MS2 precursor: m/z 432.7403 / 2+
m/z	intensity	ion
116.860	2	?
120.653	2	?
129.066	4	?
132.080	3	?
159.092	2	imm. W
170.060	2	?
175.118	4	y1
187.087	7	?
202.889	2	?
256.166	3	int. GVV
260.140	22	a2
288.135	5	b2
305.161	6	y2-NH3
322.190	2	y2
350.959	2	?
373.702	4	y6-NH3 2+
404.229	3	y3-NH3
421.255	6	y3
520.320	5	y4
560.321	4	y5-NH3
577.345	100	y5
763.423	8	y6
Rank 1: TWGVVFR, high, 99%
PTMs: none | Calculated mass: 863.4654 Da | Explained intensity: 88% | Bond coverage: 6 of 6 | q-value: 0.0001 | Protein: Tryptophan 5-hydroxylase 2 (Tph2, Q8CGU9) | Protein positions: 214-220 | Observed mass: 863.466 Da | Order not fixed by the main ion series: none

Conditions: Species: Rattus norvegicus. The peptides result from digestion with trypsin. Setup: Orbitrap Exploris 480, HCD.